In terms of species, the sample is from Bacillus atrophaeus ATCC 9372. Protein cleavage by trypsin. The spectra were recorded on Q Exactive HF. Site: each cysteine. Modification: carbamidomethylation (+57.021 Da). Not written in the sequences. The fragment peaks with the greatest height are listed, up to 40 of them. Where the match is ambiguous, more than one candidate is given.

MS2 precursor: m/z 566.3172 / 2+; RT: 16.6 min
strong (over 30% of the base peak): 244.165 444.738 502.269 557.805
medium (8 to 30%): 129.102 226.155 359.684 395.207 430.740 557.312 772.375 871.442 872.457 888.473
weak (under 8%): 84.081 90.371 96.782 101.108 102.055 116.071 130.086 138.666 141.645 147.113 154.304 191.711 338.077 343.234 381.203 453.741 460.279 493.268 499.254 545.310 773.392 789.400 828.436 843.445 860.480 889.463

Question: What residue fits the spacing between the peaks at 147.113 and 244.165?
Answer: It works out to 97.052, which fits proline (P) (residue mass 97.053).

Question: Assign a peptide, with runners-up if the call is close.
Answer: {"FRREEAVPK": "99%"}

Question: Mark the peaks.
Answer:
84.081,imm K-NH3
101.108,imm K
102.055,imm E
129.102,y1-H2O
130.086,y1-NH3
147.113,y1
226.155,y2-H2O
244.165,y2
343.234,y3
359.684,b5^2
395.207,b6^2
444.738,b7^2
460.279,b3
493.268,b8^2
557.312,precursor-H2O^2
557.805,precursor-NH3^2
772.375,b6-NH3
789.400,b6
860.480,a7
871.442,b7-NH3
888.473,b7